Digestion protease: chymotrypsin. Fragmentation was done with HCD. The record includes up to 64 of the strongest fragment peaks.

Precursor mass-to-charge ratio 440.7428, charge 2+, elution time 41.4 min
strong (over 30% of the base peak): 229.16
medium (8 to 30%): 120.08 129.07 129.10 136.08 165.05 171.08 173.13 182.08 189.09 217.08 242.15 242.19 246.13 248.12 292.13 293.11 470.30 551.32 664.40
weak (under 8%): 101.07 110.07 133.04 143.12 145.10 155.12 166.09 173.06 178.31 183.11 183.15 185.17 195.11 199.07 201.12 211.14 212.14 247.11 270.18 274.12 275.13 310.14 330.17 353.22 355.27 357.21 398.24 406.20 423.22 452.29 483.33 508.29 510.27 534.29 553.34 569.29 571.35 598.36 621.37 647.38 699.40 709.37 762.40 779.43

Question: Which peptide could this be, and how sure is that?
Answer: TDLKIQY
Confidence: secure, 99%

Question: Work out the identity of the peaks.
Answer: 182.08 y1 +Y, 310.14 y2 +Q, 423.22 y3 +I, 551.32 y4 +K, 664.40 y5 +L, 779.43 y6 +D, 217.08 b2 +TD, 330.17 b3 +L, 571.35 b5 +KI, 699.40 b6 +Q, 292.13 y2-H2O, 293.11 y2-NH3, 406.20 y3-NH3, 534.29 y4-NH3, 647.38 y5-NH3, 762.40 y6-NH3, 199.07 b2-H2O, 553.34 b5-H2O, 189.09 a2, 355.27 int. LKI, 357.21 int. DLK, 470.30 int. DLKI, 483.33 int. LKIQ, 101.07 imm Q, 136.08 imm Y

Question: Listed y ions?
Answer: y1, y2, y3, y4, y5 and y6.

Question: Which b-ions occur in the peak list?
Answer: b2, b3, b5 and b6.

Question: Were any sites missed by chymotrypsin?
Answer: 1 altogether: after L3.

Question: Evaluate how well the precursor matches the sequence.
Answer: Compared with the calculated m/z (440.7424), the error amounts to +1.0 ppm.